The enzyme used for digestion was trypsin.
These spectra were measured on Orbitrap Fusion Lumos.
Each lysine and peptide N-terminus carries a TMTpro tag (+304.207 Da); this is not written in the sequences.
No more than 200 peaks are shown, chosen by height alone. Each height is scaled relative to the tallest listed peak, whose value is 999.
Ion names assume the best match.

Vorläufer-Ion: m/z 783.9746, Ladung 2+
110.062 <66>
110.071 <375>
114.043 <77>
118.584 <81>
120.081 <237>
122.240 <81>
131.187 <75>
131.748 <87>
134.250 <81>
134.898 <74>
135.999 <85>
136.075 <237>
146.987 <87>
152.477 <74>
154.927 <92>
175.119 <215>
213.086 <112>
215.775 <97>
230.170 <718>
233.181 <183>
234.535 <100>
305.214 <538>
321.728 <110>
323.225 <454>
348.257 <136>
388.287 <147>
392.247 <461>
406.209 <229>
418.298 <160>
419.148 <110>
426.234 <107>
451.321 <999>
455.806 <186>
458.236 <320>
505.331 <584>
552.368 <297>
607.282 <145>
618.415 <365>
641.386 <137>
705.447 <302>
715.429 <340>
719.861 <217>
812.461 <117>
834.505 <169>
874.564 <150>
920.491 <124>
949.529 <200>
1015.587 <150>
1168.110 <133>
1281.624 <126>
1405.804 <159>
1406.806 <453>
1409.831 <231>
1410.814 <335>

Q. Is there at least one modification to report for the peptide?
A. None.

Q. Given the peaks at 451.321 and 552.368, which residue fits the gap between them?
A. The separation is 101.047, consistent with threonine (T) at residue mass 101.048.

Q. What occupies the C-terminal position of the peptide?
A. Lysine, i.e. K.

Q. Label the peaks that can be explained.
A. 451.32 is y(1) +K, 552.37 is y(2) +T, 715.43 is y(3) +Y, 949.53 is y(5) +SF, 392.25 is b(1) +S, 505.33 is b(2) +I, 618.42 is b(3) +I, 705.45 is b(4) +S, 1015.59 is b(6) +FY, 834.51 is b(5)-H2O, 120.08 is imm(F), 136.08 is imm(Y), 305.21 is tag ion

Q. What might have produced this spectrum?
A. {"SIISFYTK": 0.99}

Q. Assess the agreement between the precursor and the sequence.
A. Theory gives m/z 783.9730; the error is then +2.1 ppm.

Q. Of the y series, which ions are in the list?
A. y1, y2, y3 and y5.